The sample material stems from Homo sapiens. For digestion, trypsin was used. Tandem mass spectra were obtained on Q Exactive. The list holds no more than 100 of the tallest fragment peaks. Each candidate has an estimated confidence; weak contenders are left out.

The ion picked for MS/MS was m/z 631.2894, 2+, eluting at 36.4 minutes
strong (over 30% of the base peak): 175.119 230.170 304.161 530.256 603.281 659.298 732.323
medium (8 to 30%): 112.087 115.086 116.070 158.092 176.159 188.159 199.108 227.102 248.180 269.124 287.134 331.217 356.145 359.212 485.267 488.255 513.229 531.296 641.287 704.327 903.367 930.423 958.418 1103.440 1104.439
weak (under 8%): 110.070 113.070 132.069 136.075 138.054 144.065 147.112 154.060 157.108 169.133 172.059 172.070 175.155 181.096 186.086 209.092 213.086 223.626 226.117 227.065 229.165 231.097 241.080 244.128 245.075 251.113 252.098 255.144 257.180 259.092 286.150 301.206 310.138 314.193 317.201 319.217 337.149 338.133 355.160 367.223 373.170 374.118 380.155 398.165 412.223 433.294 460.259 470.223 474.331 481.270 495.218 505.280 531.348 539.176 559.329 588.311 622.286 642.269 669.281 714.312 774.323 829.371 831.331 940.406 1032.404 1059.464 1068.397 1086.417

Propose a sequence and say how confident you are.
- [+229.1629]-EEDEPEER, probability 99%

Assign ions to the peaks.
175.119 y1 | 304.161 y2 | 530.256 y4 | 659.298 y5 | 774.323 y6 | 903.367 y7 | 359.212 b1 | 488.255 b2 | 603.281 b3 | 732.323 b4 | 829.371 b5 | 958.418 b6 | 157.108 y1-H2O | 158.092 y1-NH3 | 286.150 y2-H2O | 287.134 y2-NH3 | 513.229 y4-NH3 | 641.287 y5-H2O | 642.269 y5-NH3 | 714.312 b4-H2O | 940.406 b6-H2O | 331.217 a1 | 460.259 a2 | 704.327 a4 | 930.423 a6 | 622.286 parent-H2O^2 | 199.108 internal-EP-CO | 209.092 internal-EP-H2O | 227.065 internal-ED-H2O | 227.102 internal-EP | 231.097 internal-EE-CO | 241.080 internal-EE-H2O | 245.075 internal-ED | 259.092 internal-EE | 338.133 internal-EPE-H2O | 356.145 internal-EPE | 374.118 internal-EDE | 112.087 R-NH3 immonium | 230.170 tag ion